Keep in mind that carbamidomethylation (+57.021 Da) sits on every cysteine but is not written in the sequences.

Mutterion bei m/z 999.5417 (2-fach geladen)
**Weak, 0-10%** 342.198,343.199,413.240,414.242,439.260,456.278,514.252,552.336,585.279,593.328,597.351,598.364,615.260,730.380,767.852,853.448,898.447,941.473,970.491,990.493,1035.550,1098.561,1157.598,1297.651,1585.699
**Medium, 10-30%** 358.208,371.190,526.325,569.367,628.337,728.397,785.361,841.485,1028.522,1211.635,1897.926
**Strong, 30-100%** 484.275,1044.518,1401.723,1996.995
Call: LAADLLPFIPSMTPGEVAR (prob. 90%)
Molecular formula: C91H148N22O26S
Error: +1.6 ppm
Share of listed intensity explained: 51%
Bond coverage: 6 of 18
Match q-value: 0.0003
From protein: FAST kinase domain-containing protein 4 (Tbrg4, Q91YM4)
Protein positions: 314-332
Stretches of unproven order: L1-D4, P7-F8, P10-T13, P14-R19
Peak annotations: a4+ 343.199, b4+ 371.190, internal-ADLL 413.240, a5+ 456.278, b5+ 484.275, y5-NH3+ 514.252, a6+ 569.367, b6+ 597.351, y6+ 628.337, b8+ 841.485, y10+ 1044.518, y11+ 1157.598, y13+ 1401.723

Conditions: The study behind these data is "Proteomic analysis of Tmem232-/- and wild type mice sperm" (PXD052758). Species sampled: Mus musculus. Sample conditions: material: sperm from caudal epididymis; time: 8 weeks old; multiplexed genotypes: Tmem232 knockout and wild type. Proteolysis: trypsin. MS/MS acquired on timsTOF Pro. Fragment m/z values are singly charged equivalents where a charge could be assigned, and as recorded otherwise.